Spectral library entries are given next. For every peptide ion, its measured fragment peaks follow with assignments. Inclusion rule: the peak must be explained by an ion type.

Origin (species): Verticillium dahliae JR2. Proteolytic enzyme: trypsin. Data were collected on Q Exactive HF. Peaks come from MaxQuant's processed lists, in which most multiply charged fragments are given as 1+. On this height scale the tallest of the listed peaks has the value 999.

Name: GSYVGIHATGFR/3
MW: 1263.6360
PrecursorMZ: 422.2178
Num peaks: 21
110.072 265 Imm-H
117.066 114 a2
136.076 999 Imm-Y
143.118 250 internal GI-28
145.061 101 b2
171.113 123 internal GI
175.119 180 y1
209.103 70 internal HA
223.108 131 internal SY-28
235.144 220 internal YV-28
251.103 469 internal SY
263.138 50 internal YV
290.112 99 b3-18
308.173 88 internal GIH
320.160 75 internal YVG
379.207 77 y3
480.257 234 y4
551.294 392 y5
688.353 859 y6
858.457 373 y8
957.527 216 y9
Certainty: 0.99

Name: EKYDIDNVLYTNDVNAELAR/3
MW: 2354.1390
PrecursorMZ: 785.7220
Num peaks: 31
175.119 171 y1
230.076 166 internal DN
237.123 74 internal YT-28
240.135 167 b2-18
246.156 201 y2
265.118 71 internal YT
329.144 118 internal DNV
331.124 165 internal TND
359.242 177 y3
488.286 144 y4
494.188 109 internal YTND
518.226 75 b4-18
559.321 254 y5
631.307 106 b5-18
656.337 75 y6-17
673.363 999 y6
764.349 69 b6
772.433 574 y7
878.391 246 b7
887.456 411 y8
949.458 87 a8
977.454 384 b8
984.471 87 y9-17
1001.501 632 y9
1072.531 150 b9-18
1085.522 109 y10-17
1090.546 151 b9
1102.549 705 y10
1247.591 238 y11-18
1265.613 626 y11
1378.692 110 y12
Certainty: 0.99